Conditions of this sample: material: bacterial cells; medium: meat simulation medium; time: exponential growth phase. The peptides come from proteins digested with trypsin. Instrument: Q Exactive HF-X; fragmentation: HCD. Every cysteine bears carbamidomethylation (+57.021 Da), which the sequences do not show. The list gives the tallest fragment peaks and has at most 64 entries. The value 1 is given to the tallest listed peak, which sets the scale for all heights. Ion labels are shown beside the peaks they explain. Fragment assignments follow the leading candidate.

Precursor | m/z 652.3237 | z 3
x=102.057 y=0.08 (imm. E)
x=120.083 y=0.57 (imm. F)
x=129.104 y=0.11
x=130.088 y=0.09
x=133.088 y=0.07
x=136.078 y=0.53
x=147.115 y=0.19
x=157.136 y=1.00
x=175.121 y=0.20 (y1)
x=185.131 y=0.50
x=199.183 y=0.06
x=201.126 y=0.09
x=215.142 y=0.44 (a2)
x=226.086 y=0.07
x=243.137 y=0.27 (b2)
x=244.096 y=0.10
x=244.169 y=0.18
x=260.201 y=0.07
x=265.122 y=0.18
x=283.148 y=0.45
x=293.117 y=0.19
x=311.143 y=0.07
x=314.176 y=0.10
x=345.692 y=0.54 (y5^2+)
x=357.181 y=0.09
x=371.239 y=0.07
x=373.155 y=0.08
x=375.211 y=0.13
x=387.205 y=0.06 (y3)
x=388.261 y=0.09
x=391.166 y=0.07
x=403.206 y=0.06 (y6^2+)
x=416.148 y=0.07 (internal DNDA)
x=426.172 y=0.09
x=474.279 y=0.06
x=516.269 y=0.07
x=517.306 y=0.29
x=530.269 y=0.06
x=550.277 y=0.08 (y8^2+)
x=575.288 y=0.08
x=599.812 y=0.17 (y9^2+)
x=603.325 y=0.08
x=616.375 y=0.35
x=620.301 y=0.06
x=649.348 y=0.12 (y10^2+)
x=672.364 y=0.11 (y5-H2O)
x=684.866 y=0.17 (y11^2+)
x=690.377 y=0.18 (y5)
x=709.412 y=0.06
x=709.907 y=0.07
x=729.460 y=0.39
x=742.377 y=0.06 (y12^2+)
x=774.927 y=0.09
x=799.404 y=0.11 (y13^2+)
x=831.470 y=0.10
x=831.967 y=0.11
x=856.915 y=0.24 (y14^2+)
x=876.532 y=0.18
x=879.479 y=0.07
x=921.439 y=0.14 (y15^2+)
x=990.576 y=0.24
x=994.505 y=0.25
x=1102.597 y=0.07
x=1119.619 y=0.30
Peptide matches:
1) IEDNDAVVFFN[+0.9840]FRPDR: 99%
Modified residues: deamidation on N11
Calculated mass: 1953.9221 Da
Intensity explained: 32%
Backbone bonds with an ion: 12 of 15
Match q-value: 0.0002
From protein: 2,3-bisphosphoglycerate-independent phosphoglycerate mutase (gpmI, A0A2R7ZYQ7)
Position in protein: 248-263
Measured neutral mass: 1953.949 Da